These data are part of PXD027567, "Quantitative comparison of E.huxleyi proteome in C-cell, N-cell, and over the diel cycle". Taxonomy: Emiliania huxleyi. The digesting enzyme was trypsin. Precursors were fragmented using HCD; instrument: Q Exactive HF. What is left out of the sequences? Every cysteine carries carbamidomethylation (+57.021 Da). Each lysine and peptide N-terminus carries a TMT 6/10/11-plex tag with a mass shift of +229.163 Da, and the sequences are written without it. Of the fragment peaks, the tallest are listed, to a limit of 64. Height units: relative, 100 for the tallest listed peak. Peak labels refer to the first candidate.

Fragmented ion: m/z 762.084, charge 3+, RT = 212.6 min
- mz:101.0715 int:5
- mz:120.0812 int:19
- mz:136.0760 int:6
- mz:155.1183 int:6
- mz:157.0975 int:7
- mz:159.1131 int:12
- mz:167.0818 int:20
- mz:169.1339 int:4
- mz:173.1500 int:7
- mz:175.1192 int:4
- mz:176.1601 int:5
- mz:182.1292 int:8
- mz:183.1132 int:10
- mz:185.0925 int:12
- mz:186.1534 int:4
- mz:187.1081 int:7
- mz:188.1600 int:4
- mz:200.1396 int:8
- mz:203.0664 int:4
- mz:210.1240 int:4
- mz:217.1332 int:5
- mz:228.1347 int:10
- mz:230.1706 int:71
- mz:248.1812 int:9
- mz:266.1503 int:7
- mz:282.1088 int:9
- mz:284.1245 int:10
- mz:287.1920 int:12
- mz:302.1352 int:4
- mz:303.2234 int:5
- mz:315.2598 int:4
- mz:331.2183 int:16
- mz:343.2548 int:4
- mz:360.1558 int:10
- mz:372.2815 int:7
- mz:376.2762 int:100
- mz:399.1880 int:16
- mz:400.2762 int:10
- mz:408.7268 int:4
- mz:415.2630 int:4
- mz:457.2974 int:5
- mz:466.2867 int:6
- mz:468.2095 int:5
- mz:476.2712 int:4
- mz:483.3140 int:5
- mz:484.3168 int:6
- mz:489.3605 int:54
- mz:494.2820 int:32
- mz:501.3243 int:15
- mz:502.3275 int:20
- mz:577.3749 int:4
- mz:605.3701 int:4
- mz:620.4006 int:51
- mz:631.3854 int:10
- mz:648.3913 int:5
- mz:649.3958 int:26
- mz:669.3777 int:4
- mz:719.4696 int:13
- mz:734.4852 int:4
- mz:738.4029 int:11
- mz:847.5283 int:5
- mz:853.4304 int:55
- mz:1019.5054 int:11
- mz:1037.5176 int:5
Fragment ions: 376.2762 [y(1)] | 489.3605 [y(2)] | 620.4006 [y(3)] | 719.4696 [y(4)] | 847.5283 [y(5)] | 331.2183 [b(1)] | 494.2820 [b(2)] | 738.4029 [b(4)] | 853.4304 [b(5)] | 1037.5176 [b(7)] | 476.2712 [b(2)-H2O] | 1019.5054 [b(7)-H2O] | 303.2234 [a(1)] | 466.2867 [a(2)] | 157.0975 [internal PS-CO] | 159.1131 [internal SV-CO] | 167.0818 [internal PS-H2O] | 185.0925 [internal PS] | 187.1081 [internal SV] | 200.1396 [internal VQ-CO] | 203.0664 [internal DS] | 228.1347 [internal VQ] | 284.1245 [internal SVD-H2O] | 302.1352 [internal SVD] | 360.1558 [internal PFD] | 399.1880 [internal DPSV] | 101.0715 [immonium Q] | 120.0812 [immonium F] | 136.0760 [immonium Y] | 230.1706 [tag ion]
Top candidate: TYPFDPSVDSVQVMLK - confident, 99%
Elemental formula: C99[13C]8H168N20[15N]2O30S; Calculated monoisotopic mass: 2283.2227 Da; Explained intensity: 71%